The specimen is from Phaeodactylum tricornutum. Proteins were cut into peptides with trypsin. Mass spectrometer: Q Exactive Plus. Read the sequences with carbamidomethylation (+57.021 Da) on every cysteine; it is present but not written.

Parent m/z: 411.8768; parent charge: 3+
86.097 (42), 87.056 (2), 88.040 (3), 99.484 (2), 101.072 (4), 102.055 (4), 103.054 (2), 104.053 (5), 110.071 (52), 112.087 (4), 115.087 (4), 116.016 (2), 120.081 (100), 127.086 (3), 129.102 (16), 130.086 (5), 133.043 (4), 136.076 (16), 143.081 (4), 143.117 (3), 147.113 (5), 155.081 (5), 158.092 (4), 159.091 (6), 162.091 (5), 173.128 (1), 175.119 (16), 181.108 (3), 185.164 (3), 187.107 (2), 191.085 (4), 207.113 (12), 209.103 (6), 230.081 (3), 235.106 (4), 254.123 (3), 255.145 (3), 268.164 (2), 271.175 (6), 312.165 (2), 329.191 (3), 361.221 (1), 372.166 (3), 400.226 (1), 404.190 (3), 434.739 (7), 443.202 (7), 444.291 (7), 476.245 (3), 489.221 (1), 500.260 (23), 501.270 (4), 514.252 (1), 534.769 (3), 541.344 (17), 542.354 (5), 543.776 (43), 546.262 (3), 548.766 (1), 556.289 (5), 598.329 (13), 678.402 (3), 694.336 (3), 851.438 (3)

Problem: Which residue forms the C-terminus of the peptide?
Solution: R = arginine.

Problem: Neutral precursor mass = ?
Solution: Neutral mass: 1232.609 Da; formula: (m/z − 1.00728) × 3.

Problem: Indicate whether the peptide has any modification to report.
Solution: None to report.

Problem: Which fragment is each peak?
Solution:
175.119  y1
329.191  y3
400.226  y4
501.270  y5
598.329  y6
434.739  y8++
500.260  y9++
543.776  y10++
235.106  b2
158.092  y1-NH3
255.145  y2-NH3
312.165  y3-NH3
851.438  y8-NH3
534.769  y10-H2O++
207.113  a2
127.086  int(GP-CO)
155.081  int(GP)
489.221  int(SMNR)
87.056  imm N
104.053  imm M
112.087  imm R-NH3
120.081  imm F

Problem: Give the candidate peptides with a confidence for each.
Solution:
  FSMNRPTAGPR, 99%

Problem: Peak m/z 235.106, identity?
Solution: The peak at m/z 235.106 belongs to b2, i.e. the first 2 residues (FS), charge 1+.

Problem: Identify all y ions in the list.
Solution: y1, y3, y4, y5, y6, y8, y9 and y10.

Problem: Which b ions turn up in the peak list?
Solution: b2.

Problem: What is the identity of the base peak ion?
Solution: That's imm F at m/z 120.081, in other words the immonium ion of phenylalanine.